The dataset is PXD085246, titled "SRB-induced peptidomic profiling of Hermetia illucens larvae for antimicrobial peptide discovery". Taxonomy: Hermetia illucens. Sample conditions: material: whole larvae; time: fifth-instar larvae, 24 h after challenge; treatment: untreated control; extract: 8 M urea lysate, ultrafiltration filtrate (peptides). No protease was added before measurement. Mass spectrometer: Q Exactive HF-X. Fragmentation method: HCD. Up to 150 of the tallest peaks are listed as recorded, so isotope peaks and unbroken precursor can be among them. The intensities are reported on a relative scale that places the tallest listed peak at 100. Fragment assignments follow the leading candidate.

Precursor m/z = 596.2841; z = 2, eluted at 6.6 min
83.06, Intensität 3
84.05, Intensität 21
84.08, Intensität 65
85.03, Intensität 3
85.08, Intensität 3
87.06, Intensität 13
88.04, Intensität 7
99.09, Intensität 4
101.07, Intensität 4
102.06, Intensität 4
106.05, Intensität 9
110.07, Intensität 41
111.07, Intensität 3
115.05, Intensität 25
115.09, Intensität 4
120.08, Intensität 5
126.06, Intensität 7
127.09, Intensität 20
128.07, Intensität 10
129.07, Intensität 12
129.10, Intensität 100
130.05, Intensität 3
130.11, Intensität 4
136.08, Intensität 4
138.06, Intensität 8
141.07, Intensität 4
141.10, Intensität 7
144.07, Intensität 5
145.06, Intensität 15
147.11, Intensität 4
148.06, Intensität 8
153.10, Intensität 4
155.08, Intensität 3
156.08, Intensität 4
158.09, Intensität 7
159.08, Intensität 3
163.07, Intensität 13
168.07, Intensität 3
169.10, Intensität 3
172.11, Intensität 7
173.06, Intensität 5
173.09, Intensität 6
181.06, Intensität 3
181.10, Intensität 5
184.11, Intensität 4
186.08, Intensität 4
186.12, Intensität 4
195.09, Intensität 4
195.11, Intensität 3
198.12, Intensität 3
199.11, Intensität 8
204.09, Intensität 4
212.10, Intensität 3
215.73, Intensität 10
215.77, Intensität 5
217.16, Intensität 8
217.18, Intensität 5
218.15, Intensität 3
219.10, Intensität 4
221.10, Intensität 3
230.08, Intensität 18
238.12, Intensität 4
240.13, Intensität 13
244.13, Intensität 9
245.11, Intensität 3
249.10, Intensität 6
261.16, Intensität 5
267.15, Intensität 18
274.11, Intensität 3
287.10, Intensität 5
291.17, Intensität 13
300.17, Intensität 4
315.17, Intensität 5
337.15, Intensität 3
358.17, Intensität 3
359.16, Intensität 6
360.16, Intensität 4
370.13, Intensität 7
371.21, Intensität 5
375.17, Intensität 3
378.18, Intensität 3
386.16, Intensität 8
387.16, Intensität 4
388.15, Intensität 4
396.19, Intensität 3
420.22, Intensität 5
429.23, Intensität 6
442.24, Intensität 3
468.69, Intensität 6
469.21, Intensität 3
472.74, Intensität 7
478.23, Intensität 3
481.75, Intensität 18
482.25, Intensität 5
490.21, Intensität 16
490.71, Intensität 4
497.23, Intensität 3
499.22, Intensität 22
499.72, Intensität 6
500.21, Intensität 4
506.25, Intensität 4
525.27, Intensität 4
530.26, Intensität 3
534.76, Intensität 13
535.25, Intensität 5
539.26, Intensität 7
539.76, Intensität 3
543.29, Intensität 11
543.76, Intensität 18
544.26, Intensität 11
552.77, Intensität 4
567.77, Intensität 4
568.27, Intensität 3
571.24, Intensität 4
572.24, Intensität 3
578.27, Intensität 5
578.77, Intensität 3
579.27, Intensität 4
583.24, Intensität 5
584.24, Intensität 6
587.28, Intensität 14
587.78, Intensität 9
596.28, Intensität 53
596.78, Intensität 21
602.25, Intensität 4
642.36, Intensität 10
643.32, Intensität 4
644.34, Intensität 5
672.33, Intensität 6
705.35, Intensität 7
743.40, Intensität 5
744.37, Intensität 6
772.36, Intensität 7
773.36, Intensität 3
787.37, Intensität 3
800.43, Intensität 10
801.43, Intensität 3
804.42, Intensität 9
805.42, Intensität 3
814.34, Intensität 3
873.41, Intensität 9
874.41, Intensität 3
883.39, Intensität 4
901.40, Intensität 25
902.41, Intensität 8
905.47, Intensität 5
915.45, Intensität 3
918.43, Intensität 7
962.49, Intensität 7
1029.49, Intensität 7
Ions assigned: y1+ +S = 106.05, y2+ +G = 163.07, y3+ +K = 291.17, y4+ +E = 420.22, y6+ +RE = 705.35, y7+ +V = 804.42, y8+ +T = 905.47, y9+ +G = 962.49, y9++ = 481.75, y10++ +D = 539.26, y11++ +G = 567.77, b2+ +GG = 115.05, b3+ +D = 230.08, b4+ +G = 287.10, b5+ +T = 388.15, b7+ +VR = 643.32, b8+ +E = 772.36, b9+ +E = 901.40, b10+ +K = 1029.49, b11++ +G = 543.76, y1-H2O+ = 88.04, y2-H2O+ = 145.06, y9-H2O++ = 472.74, y10-H2O++ = 530.26, b5-H2O+ = 370.13, b6-H2O+ = 469.21, b9-H2O+ = 883.39, b10-H2O++ = 506.25, b11-H2O++ = 534.76, a2+ = 87.06, a9+ = 873.41, precursor-H2O++ = 587.28, precursor++ = 596.28, int DGT = 274.11, int EKG = 315.17, int REEK = 543.29, immonium E-H2O = 84.05, immonium K-NH3 = 84.08, immonium E = 102.06, immonium K-NH3 M+1 = 85.08, y9++ M+1 = 482.25, b11-H2O++ M+1 = 535.25, y10++ M+1 = 539.76, b11++ M+1 = 544.26, y11++ M+1 = 568.27, precursor-H2O++ M+1 = 587.78, precursor++ M+1 = 596.78, b8+ M+1 = 773.36, a9+ M+1 = 874.41, b9+ M+1 = 902.41
Leading candidate: GGDGTVREEKGS, 0.99
Molecular formula: C46H78N16O21; Calculated monoisotopic mass: 1190.5527 Da; Share of listed intensity explained: 45%; Organism: Hermetia illucens